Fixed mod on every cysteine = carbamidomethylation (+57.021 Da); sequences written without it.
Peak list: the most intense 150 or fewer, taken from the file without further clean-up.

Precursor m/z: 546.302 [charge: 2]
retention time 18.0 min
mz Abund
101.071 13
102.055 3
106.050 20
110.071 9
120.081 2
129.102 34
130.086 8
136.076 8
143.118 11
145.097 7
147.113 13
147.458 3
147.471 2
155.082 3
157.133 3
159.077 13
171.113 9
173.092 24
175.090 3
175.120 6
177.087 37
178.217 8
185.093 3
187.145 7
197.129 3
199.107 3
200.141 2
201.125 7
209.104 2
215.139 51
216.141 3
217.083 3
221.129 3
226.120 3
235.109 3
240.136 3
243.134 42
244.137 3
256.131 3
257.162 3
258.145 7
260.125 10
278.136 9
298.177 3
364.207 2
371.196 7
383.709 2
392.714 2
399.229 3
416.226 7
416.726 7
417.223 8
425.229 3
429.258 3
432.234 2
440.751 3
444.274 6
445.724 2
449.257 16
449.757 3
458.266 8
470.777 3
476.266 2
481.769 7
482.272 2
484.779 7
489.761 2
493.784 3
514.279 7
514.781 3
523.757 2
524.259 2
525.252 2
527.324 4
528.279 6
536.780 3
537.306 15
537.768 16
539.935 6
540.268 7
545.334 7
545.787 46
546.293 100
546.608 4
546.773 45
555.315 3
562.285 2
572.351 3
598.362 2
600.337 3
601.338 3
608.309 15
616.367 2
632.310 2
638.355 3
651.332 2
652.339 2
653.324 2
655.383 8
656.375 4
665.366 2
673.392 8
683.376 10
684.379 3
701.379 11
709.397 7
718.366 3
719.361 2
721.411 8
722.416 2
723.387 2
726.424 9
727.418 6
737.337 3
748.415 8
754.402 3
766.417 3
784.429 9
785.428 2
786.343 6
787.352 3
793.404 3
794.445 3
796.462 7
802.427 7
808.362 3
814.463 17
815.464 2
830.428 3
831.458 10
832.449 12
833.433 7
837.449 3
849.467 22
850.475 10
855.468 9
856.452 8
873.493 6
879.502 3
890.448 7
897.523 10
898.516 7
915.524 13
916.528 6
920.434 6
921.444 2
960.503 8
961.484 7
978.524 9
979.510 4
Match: IEQKTTLTAS (99%)
Modified residues: none | Chemical formula: C46H82N12O18 | Share of listed intensity explained: 44% | Bond coverage: 8 of 9 | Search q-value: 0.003 | Cleavage: one end was not made by the enzyme
Assignments:
- 101.071: Imm-Q
- 102.055: Imm-E
- 106.050: y1
- 145.097: TA-CO internal
- 155.082: TA-H2O internal
- 159.077: y2-H2O
- 173.092: TA internal
- 177.087: y2
- 215.139: a2
- 216.141: a2 13C
- 243.134: b2
- 244.137: b2 13C
- 257.162: QK internal
- 260.125: y3-H2O
- 278.136: y3
- 371.196: b3
- 399.229: b7-NH3^2
- 416.226: y8-H2O^2
- 416.726: y8-H2O^2 13C
- 425.229: y8^2
- 449.257: b8-H2O^2
- 449.757: b8-H2O^2 13C
- 458.266: b8^2
- 484.779: b9-H2O^2
- 489.761: y9^2
- 493.784: b9^2
- 537.306: precursor-H2O^2
- 537.768: precursor-NH3^2
- 600.337: b5
- 673.392: a6
- 683.376: b6-H2O
- 684.379: b6-H2O 13C
- 701.379: b6
- 721.411: y7
- 722.416: y7 13C
- 796.462: b7-H2O
- 814.463: b7
- 815.464: b7 13C
- 831.458: y8-H2O
- 832.449: y8-NH3
- 849.467: y8
- 850.475: y8 13C
- 897.523: b8-H2O
- 898.516: b8-NH3
- 915.524: b8
- 916.528: b8 13C
- 960.503: y9-H2O
- 961.484: y9-NH3
- 978.524: y9

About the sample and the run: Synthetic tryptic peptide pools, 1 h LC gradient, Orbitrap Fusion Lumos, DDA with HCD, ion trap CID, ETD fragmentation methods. Experimental condition: run type: standard; material: synthetic tryptic peptide pool. Fragmentation = HCD. Material: synthetic peptides.